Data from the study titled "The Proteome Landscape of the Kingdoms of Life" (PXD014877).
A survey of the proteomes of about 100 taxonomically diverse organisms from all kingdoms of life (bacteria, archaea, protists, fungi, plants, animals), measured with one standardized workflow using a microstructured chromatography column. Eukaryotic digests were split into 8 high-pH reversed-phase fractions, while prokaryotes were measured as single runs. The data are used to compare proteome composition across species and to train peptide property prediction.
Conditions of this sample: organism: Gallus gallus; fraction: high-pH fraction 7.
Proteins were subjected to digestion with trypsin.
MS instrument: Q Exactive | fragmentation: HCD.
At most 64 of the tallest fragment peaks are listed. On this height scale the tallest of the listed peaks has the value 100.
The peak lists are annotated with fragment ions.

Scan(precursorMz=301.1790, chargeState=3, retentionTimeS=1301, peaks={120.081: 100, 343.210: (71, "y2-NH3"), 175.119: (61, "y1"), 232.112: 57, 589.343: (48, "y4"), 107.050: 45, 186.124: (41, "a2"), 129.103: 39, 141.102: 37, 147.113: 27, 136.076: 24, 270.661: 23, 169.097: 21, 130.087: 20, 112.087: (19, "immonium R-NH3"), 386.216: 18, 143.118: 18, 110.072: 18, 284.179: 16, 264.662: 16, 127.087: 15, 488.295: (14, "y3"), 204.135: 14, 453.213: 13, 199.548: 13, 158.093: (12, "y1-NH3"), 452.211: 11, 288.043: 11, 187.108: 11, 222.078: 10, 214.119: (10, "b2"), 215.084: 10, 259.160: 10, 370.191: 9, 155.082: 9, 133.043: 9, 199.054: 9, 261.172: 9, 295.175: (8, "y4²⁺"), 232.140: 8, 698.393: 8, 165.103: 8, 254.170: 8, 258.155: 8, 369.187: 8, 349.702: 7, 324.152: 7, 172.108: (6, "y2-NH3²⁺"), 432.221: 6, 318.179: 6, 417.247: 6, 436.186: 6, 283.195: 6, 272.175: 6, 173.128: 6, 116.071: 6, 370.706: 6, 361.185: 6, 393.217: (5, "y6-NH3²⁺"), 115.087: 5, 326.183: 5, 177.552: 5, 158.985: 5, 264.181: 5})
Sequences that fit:
  VNVTQK[Carbamidomethyl]R - about even, 55%
  none of these - about even, 45%
Precursor neutral mass: 900.515 Da